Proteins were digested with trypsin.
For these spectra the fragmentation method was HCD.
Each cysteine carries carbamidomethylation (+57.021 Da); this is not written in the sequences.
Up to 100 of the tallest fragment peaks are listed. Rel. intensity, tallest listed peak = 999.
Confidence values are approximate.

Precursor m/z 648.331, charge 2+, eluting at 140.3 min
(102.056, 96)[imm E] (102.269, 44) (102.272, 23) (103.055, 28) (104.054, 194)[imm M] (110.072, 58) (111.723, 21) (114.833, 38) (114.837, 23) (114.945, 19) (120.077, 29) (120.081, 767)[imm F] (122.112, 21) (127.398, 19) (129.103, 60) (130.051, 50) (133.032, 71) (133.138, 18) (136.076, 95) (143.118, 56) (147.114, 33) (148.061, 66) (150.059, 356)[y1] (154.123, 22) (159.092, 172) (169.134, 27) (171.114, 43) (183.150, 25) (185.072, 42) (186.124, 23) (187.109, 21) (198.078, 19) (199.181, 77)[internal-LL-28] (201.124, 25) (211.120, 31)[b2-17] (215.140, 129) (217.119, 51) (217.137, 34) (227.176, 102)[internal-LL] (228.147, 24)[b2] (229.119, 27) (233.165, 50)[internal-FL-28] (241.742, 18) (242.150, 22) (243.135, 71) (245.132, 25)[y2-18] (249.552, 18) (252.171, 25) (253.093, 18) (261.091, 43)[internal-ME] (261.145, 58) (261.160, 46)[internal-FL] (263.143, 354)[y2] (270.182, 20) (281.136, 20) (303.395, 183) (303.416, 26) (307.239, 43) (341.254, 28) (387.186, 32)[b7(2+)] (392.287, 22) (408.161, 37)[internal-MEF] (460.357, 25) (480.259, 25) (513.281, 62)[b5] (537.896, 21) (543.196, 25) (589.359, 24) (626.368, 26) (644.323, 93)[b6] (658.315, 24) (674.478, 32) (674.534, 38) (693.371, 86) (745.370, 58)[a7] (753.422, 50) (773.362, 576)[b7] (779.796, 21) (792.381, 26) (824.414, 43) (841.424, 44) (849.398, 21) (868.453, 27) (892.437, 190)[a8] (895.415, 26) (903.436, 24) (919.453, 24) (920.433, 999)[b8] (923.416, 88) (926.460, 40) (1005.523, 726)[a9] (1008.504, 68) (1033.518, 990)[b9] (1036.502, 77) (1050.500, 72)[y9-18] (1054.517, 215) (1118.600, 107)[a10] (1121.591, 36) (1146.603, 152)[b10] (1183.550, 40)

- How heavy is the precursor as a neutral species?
  Result 1294.647 Da; calc: (m/z − 1.00728) × 2.

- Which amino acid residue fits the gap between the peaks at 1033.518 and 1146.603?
  That is a gap of 113.085, so it matches leucine or isoleucine (L/I) (residue mass 113.084).

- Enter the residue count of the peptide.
  11 residues.

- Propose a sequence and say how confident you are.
  AREGVMEFLLM
Confidence: secure
Not ruled out: n/a

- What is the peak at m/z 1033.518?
  m/z 1033.518 is due to b9, that is, the first 9 residues (AREGVMEFL), charge 1+.

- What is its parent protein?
  NADH-ubiquinone oxidoreductase 75 kDa subunit, mitochondrial (ND-75, Q94511), residues 122 to 132 (shared; other genes: 1).

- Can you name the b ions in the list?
  b2, b5, b6, b7, b8, b9 and b10.